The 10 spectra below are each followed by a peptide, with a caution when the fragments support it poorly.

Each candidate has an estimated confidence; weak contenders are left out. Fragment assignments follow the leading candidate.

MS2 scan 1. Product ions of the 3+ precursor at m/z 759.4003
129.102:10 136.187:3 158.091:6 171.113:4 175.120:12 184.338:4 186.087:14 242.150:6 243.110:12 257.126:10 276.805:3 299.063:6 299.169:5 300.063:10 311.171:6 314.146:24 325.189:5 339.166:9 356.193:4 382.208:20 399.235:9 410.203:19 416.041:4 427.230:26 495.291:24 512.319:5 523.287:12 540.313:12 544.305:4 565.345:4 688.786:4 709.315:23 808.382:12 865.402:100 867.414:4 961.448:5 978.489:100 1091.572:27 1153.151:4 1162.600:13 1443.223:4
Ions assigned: none made
Potential peptides: no confident match

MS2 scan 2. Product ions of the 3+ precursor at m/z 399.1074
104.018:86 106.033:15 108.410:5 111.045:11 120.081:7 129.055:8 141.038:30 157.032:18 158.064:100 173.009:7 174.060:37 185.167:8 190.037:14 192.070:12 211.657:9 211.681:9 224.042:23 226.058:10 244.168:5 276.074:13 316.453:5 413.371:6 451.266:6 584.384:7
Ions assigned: none made
Potential peptides: unknown

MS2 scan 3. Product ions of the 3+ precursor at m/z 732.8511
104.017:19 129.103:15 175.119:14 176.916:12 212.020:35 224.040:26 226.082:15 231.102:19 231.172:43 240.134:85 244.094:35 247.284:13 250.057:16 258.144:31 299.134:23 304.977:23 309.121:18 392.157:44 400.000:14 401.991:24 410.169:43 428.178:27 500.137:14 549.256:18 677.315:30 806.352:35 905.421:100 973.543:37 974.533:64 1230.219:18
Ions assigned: none made
Potential peptides: not identified

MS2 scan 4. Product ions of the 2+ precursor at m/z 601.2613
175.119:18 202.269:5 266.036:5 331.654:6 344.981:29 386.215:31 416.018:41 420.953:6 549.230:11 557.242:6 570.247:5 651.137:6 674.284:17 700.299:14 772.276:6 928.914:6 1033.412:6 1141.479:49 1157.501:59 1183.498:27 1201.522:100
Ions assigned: none made
Potential peptides: no reliable match

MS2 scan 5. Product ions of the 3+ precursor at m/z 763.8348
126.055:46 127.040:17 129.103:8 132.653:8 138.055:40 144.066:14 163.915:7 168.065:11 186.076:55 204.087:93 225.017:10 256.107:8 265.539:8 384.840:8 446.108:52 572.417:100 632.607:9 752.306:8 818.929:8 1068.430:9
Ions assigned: none made
Potential peptides: no reliable match

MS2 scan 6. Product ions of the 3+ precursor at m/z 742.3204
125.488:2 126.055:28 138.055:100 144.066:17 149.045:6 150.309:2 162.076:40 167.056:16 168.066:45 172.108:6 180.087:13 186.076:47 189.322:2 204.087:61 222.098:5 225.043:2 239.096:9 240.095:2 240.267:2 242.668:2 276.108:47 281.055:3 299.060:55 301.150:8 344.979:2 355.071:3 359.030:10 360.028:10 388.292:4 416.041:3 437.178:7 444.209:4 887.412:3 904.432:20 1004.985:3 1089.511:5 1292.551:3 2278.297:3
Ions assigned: none made
Potential peptides: unknown

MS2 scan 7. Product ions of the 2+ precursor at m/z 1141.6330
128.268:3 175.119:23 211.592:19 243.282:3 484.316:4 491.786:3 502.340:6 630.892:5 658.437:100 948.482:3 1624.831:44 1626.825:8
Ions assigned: none made
Potential peptides: no peptide assigned

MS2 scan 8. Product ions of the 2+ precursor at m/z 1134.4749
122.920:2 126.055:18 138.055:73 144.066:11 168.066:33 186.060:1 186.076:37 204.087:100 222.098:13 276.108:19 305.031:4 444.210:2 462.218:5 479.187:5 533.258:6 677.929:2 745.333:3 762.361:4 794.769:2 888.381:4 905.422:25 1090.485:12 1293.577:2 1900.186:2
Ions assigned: none made
Potential peptides: unidentified

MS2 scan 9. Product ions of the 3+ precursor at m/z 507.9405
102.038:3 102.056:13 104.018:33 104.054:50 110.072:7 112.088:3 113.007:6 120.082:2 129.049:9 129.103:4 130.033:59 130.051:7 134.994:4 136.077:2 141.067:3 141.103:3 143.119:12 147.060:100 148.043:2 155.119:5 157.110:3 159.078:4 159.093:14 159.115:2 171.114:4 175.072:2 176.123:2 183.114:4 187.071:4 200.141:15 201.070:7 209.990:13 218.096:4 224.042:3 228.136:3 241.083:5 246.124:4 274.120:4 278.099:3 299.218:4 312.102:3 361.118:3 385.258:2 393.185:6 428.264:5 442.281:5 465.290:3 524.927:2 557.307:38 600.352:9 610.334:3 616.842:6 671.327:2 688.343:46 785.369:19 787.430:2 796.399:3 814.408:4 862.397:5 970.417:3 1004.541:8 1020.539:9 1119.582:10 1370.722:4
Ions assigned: none made
Potential peptides: not identified

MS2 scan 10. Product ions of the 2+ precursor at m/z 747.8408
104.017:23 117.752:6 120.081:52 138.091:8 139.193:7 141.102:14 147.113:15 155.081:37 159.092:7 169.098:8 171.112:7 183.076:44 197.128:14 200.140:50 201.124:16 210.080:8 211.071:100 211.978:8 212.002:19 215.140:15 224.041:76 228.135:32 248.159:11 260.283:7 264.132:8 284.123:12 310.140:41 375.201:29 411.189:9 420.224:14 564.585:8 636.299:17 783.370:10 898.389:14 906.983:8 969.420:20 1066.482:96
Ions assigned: none made
Potential peptides: unassigned

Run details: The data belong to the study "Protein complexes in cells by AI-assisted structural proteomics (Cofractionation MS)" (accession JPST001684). The sample analysed here came from Bacillus subtilis subsp. subtilis str. 168. Digested with trypsin. Instrument | Q Exactive.